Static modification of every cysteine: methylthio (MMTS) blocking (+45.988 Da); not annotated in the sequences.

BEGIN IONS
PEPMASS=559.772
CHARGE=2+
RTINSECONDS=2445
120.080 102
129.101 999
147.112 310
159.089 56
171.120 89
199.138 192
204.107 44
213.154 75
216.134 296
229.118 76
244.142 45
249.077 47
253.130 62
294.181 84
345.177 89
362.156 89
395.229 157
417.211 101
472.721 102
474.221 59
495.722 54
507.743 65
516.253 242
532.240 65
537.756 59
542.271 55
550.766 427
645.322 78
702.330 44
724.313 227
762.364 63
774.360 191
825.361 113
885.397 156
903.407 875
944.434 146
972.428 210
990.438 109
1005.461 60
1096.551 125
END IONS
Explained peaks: 120.080 is immonium F | 129.101 is y1-H2O | 147.112 is y1 | 216.134 is b2 | 294.181 is y2 | 345.177 is b3 | 395.229 is y3 | 474.221 is b4 | 507.743 is y8-NH3^2+ | 516.253 is y8^2+ | 532.240 is y4 | 550.766 is prec-H2O^2+ | 645.322 is y5 | 724.313 is b6 | 774.360 is y6 | 825.361 is b7 | 885.397 is y7-H2O | 903.407 is y7 | 944.434 is a8 | 972.428 is b8
Top hit: SKEEIDTFK, carrying a sodium ion in place of a proton (+21.982 Da) at an undetermined site
Posterior probability: 90%
Alternatives: none
Precursor neutral mass: 1117.529 Da

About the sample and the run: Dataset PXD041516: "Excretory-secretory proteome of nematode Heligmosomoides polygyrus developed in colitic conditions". Taxonomy: Heligmosomoides polygyrus bakeri. Proteins were proteolysed with trypsin. Data were collected on LTQ Orbitrap Elite.